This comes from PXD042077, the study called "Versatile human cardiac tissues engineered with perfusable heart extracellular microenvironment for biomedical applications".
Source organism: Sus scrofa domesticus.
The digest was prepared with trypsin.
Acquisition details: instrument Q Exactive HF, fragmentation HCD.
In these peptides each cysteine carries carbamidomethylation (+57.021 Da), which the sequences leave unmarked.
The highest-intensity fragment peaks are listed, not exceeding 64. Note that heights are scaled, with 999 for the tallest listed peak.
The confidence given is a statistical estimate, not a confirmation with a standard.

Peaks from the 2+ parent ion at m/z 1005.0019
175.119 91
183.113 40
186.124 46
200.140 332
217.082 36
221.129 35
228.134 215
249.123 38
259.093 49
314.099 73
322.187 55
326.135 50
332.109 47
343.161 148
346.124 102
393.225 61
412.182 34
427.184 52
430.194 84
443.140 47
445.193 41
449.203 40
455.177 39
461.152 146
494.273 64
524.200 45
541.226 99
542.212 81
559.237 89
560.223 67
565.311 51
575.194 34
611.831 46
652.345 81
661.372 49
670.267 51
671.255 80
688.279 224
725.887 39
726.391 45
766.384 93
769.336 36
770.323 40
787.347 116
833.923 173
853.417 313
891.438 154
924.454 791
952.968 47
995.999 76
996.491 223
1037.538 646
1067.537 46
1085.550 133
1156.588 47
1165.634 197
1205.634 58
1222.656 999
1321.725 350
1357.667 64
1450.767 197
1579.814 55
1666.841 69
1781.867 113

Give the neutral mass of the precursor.
Neutral mass: 2007.989 Da; formula: (m/z − 1.00728) × 2.

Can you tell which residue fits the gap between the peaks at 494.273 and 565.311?
The interval measures 71.038 and matches alanine (A), residue mass 71.037.

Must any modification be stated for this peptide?
No modification to report.

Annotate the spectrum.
{"175.119": "y1", "322.187": "y2", "393.225": "y3", "494.273": "y4", "565.311": "y5", "652.345": "y6", "766.384": "y7", "853.417": "y8", "924.454": "y9", "1037.538": "y10", "1165.634": "y11", "1222.656": "y12", "611.831": "y12++", "1321.725": "y13", "661.372": "y13++", "1450.767": "y14", "725.887": "y14++", "1579.814": "y15", "1666.841": "y16", "833.923": "y16++", "1781.867": "y17", "891.438": "y17++", "228.134": "b2", "343.161": "b3", "430.194": "b4", "559.237": "b5", "688.279": "b6", "787.347": "b7", "1085.550": "b10", "1156.588": "b11", "1357.667": "b13", "1205.634": "y12-NH3", "326.135": "b3-NH3", "412.182": "b4-H2O", "541.226": "b5-H2O", "542.212": "b5-NH3", "670.267": "b6-H2O", "671.255": "b6-NH3", "769.336": "b7-H2O", "770.323": "b7-NH3", "1067.537": "b10-H2O", "200.140": "a2", "995.999": "p-H2O++", "996.491": "p-NH3++", "186.124": "internal-GK", "217.082": "internal-SE", "259.093": "internal-EE", "314.099": "internal-DSE-H2O", "332.109": "internal-DSE", "346.124": "internal-SEE", "445.193": "internal-IDSE", "461.152": "internal-DSEE", "726.391": "y14++ isotope"}

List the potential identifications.
NIDSEEVGKIASNSATAFR
P(correct): 0.99
Lower-ranked matches: n/a

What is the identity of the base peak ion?
m/z 1222.656: y12, the last 12 residues (GKIASNSATAFR), charge 1+.

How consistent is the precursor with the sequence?
The m/z calculates to 1005.0004, so the error is +1.5 ppm.